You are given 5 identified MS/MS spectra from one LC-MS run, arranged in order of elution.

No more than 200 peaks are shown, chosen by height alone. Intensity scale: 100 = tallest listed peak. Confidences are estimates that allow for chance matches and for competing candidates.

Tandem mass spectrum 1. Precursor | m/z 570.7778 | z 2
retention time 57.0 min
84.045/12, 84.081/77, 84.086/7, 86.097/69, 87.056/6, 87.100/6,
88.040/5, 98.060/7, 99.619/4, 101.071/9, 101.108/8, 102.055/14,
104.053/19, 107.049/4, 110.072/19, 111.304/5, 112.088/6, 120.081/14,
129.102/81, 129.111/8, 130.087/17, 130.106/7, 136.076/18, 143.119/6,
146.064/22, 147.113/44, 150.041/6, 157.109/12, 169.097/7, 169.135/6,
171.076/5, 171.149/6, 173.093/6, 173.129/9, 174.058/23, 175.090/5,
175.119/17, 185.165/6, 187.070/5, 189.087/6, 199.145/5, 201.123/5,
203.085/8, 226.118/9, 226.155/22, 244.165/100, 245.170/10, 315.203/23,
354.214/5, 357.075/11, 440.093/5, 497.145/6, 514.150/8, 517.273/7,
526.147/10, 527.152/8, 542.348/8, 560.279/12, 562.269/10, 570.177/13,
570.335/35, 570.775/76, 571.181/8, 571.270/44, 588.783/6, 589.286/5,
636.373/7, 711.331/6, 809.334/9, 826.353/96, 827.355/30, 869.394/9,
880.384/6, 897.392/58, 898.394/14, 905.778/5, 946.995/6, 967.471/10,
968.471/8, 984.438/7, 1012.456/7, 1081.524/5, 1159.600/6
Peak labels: imm. K-NH3 (84.081); imm. D (88.040); imm. K (101.108); imm. M (104.053); imm. R-NH3 (112.088); y1-H2O (129.102); a1 (129.111); y1-NH3 (130.087); y1-H2O 13C (130.106); imm. Y (136.076); y1 (147.113); y2-H2O (226.155); y2 (244.165); y2 13C (245.170); y3 (315.203); precursor-NH3²⁺ (562.269); precursor²⁺ (570.775); b5 (711.331); b6-NH3 (809.334); b6 (826.353); b6 13C (827.355); y7-H2O (869.394); b7 (897.392); b7 13C (898.394)
ID: RPYYMDAPK [almost certain]
PTMs: none
Elemental formula: C52H77N13O14S
Error: -2.0 ppm
Order not fixed by the main ion series: R1-M5

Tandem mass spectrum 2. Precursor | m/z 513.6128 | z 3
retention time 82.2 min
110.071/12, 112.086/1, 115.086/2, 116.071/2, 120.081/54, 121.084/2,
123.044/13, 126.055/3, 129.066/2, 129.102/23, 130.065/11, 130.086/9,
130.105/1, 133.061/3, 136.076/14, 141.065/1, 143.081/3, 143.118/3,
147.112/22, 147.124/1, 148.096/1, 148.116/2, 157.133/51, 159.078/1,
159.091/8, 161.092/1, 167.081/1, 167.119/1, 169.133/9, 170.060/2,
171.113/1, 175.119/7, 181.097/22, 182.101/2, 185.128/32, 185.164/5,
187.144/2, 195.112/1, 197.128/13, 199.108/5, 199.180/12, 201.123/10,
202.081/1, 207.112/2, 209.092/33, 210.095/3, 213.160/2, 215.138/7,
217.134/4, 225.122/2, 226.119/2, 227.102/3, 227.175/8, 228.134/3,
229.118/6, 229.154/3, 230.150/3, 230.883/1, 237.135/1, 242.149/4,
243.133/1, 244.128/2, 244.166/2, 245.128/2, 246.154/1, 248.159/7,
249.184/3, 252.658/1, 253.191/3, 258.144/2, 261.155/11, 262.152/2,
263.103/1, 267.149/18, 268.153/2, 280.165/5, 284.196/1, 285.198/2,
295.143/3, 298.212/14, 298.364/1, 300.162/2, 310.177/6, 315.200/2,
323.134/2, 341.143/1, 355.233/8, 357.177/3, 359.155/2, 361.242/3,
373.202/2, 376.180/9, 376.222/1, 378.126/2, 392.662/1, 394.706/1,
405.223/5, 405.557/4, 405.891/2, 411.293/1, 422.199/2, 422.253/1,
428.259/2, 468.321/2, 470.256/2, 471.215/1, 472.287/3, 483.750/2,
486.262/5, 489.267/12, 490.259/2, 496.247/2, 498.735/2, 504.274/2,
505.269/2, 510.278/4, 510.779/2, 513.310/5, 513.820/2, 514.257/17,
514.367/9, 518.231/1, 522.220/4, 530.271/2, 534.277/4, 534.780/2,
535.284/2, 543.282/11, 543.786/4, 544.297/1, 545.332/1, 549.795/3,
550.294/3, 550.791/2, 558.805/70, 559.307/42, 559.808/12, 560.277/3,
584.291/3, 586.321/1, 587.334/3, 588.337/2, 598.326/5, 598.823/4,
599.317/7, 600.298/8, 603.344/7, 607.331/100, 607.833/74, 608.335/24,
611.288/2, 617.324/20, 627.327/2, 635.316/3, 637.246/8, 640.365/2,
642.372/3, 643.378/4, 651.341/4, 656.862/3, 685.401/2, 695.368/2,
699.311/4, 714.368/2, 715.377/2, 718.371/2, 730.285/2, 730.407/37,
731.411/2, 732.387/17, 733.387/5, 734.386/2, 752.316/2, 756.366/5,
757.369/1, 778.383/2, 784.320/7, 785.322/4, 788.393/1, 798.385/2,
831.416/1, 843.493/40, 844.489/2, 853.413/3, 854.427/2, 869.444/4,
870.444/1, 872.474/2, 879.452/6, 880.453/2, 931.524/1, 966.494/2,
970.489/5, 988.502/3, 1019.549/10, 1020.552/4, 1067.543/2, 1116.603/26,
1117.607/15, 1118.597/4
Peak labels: imm. R-NH3 (112.086); y2-NH3²⁺ (116.071); imm. F (120.081); imm. F 13C (121.084); y1-H2O (129.102); y1-NH3 (130.086); y1-H2O 13C (130.105); y1 (147.112); y1 13C (148.116); a2 (199.108); b2-H2O (209.092); b2-H2O 13C (210.095); b2 (227.102); y2-H2O (230.150); y4-NH3²⁺ (237.135); y2 (248.159); y3 (361.242); y10³⁺ (405.223); y10³⁺ 13C (405.557); y10³⁺ 13C2 (405.891); y8²⁺ (510.278); y8²⁺ 13C (510.779); internal PFER (530.271); y9-H2O²⁺ (549.795); y9-NH3²⁺ (550.294); y9-NH3²⁺ 13C (550.791); y9²⁺ (558.805); y9²⁺ 13C (559.307); y9²⁺ 13C2 (559.808); y5 (587.334); y5 13C (588.337); y10-H2O²⁺ (598.326); y10-H2O²⁺ 13C (598.823); y10²⁺ (607.331); y10²⁺ 13C (607.833); y10²⁺ 13C2 (608.335); internal PPFER (627.327); y11²⁺ (656.862); internal PFERPE (756.366); internal PFERPE 13C (757.369); b7-H2O (778.383); y7 (872.474); y8 (1019.549); y8 13C (1020.552); y9 (1116.603); y9 13C (1117.607)
ID: EPVPPFERPELTK [almost certain]
PTMs: none
Elemental formula: C71H111N17O21
Error: +1.6 ppm
Order not fixed by the main ion series: E1-P2, E7-R8, P9-E10
Probable second peptide in the scan: AIILQIDNK, charge 2, m/z 514.31; its peaks: b2 (185.128); y2 (261.155); b3 (298.212); y3 (376.180); b4 (411.293); y4 (489.267); y5 (617.324); y6 (730.407); y7 (843.493)

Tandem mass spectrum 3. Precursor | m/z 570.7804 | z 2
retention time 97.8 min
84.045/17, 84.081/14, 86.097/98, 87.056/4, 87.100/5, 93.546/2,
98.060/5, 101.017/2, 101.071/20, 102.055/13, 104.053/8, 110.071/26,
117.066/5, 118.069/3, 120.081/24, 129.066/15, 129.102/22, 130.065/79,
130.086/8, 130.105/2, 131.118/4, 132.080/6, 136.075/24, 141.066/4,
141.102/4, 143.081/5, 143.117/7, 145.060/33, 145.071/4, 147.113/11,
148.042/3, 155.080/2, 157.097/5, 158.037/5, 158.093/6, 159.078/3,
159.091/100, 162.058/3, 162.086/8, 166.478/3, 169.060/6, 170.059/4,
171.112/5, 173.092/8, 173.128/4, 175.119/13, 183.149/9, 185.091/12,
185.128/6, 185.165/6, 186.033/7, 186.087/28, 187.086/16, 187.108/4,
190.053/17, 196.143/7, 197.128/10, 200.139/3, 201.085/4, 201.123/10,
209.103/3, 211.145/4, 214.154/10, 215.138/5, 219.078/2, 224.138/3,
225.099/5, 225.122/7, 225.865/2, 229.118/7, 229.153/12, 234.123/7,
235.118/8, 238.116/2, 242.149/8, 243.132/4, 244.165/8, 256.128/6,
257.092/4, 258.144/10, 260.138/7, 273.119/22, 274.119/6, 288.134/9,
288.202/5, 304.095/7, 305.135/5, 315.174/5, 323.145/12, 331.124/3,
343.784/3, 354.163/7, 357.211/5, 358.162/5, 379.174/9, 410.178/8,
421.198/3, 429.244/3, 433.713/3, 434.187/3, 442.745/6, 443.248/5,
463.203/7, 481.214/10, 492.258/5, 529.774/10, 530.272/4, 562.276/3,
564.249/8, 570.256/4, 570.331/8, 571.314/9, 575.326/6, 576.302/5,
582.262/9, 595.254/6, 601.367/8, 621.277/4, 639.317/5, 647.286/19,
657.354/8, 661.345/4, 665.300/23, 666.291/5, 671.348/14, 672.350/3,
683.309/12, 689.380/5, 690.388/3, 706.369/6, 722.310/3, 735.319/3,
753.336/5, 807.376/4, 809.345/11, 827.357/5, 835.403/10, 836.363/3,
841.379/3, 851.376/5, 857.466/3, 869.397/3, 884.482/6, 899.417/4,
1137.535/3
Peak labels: imm. E-H2O (84.045); imm. L/I (86.097); imm. L/I 13C (87.100); a1 (101.071); imm. E (102.055); imm. M (104.053); imm. F (120.081); y1-NH3 (158.093); y1 (175.119); a2 (214.154); b2-H2O (224.138); b2-NH3 (225.122); y4-NH3²⁺ (238.116); b2 (242.149); y3-CH4SO (315.174); b3-NH3 (354.163); y3 (379.174); y4 (492.258); y5-CH4SO (575.326); y5 (639.317); y6-CH4SO (706.369); y6-NH3 (753.336); y7 (899.417)
ID: QLEMFLGM[Oxidation]R [almost certain]
PTMs: oxidation on M8
Elemental formula: C49H81N13O14S2
Error: -0.4 ppm
Order not fixed by the main ion series: Q1-L2, E3-M4, G7-M8

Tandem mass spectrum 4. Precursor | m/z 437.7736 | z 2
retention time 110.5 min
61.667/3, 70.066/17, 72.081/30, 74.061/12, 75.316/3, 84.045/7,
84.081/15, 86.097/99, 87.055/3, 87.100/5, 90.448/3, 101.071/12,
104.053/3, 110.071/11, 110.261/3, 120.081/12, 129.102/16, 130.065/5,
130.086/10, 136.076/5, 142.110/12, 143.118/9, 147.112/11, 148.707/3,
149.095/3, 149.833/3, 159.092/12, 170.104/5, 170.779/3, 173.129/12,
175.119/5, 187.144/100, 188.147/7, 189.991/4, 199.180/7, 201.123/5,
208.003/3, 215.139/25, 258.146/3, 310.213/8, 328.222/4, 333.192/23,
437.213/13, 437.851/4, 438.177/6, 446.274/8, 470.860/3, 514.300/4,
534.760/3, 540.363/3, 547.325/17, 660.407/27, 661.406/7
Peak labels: a1 (74.061); imm. K-NH3 (84.081); imm. L/I (86.097); imm. L/I 13C (87.100); y1-H2O (129.102); y1-NH3 (130.086); y1 (147.112); imm. W (159.092); a2 (187.144); a2 13C (188.147); b2 (215.139); b3-H2O (310.213); b3 (328.222); y2 (333.192); y3 (446.274); internal LTLW (514.300); y4 (547.325); y5 (660.407); y5 13C (661.406)
ID: TLLTLWK [almost certain]
PTMs: none
Elemental formula: C43H71N9O10
Error: +0.3 ppm
Order not fixed by the main ion series: T1-L2

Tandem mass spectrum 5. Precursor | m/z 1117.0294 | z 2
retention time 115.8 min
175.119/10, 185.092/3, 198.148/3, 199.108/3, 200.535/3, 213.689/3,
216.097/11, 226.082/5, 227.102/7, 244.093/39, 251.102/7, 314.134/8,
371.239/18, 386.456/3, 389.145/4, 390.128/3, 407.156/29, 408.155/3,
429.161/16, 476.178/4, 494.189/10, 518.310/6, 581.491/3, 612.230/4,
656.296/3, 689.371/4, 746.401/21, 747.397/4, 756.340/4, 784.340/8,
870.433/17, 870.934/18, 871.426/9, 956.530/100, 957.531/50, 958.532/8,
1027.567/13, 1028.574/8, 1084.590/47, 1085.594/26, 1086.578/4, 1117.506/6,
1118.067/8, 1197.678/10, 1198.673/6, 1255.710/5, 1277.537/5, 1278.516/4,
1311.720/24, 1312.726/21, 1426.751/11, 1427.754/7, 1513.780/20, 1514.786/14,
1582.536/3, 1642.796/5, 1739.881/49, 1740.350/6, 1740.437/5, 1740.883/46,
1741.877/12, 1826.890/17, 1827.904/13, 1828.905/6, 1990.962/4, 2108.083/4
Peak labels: y1 (175.119); internal SP (185.092); internal PE-CO (199.108); a2 (216.097); b2-H2O (226.082); internal PE (227.102); b2 (244.093); internal YS (251.102); internal SPE (314.134); y3 (371.239); b3-H2O (389.145); b3-NH3 (390.128); b3 (407.156); b3 13C (408.155); internal PESD (429.161); b4-H2O (476.178); b4 (494.189); y4 (518.310); y6 (689.371); y7 (746.401); y18²⁺ (870.433); y18²⁺ 13C (870.934); y9 (956.530); y9 13C (957.531); y9 13C2 (958.532); y10 (1027.567); y10 13C (1028.574); y11 (1084.590); y11 13C (1085.594); y12 (1197.678); y12 13C (1198.673); b13 (1277.537); y14 (1311.720); y14 13C (1312.726); y15 (1426.751); y15 13C (1427.754); y16 (1513.780); y16 13C (1514.786); y17 (1642.796); y18 (1739.881); y18 13C (1740.883); y18 13C2 (1741.877); y19 (1826.890); y19 13C (1827.904); y19 13C2 (1828.905)
ID: NEYSPESDGGLGAPLGGNFPVR [almost certain]
PTMs: none
Elemental formula: C97H145N27O34
Error: -0.2 ppm
Order not fixed by the main ion series: N1-E2, P14-L15, G17-N18, P20-V21

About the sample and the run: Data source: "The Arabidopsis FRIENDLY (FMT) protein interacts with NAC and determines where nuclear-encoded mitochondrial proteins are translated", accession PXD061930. Sample origin: Arabidopsis thaliana. The study asks which proteins are near the Arabidopsis FRIENDLY (FMT) protein during translation, using TurboID proximity labelling. Seedlings expressing Turbo-FMT or the Turbo-YFP control were labelled with biotin, with or without prior cycloheximide to block translation. Biotinylated proteins were purified and identified by LC-MS/MS. Proteolysis was carried out with trypsin. Mass spectrometer used: Q Exactive Plus.